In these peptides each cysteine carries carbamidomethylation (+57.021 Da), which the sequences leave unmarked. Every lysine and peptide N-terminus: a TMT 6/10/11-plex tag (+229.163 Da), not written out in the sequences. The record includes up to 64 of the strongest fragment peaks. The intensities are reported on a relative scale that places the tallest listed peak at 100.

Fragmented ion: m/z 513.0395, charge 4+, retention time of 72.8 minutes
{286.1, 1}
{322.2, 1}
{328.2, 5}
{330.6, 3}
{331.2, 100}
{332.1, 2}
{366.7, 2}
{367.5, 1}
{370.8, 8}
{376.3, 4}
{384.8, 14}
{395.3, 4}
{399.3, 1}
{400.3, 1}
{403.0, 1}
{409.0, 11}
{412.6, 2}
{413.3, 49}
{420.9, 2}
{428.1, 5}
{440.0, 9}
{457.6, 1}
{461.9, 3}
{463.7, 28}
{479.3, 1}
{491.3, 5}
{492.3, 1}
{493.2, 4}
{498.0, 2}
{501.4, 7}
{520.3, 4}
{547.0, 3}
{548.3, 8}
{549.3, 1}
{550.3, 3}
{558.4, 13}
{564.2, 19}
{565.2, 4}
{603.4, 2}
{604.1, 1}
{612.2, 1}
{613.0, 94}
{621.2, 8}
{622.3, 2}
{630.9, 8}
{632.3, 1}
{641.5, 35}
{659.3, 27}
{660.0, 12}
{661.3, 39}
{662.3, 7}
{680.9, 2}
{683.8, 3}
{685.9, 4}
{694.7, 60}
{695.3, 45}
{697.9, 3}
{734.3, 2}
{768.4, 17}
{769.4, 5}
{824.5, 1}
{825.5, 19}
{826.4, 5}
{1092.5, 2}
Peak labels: 376.3 = y1 +K; 491.3 = y2 +D; 548.3 = y3 +G; 661.3 = y4 +P(ox); 331.2 = y4^2; 395.3 = y6^2 +GA; 564.2 = y10^2; 613.0 = y11^2 +P; 641.5 = y12^2 +G; 697.9 = y13^2 +I; 501.4 = b3 +GLT; 558.4 = b4 +G; 768.4 = b6 +PI; 384.8 = b6^2; 413.3 = b7^2 +G; 547.0 = b10^2 +PP(ox)G; 630.9 = b12^2 +PA; 659.3 = b13^2 +G; 694.7 = b14^2 +A; 685.9 = b14-H2O^2; 825.5 = b7 or y16^2; 492.3 = y2 iso1; 549.3 = y3 iso1; 662.3 = y4 iso1; 769.4 = b6 iso1
Top hit: GLTGPIGPP(ox)GPAGAP(ox)GDK
Probability correct: 0.70

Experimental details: The specimen is from Homo sapiens. The sample was digested using trypsin. Spectra from Orbitrap Fusion, fragmentation method CID. Expect fragment mass errors of up to 0.5 m/z.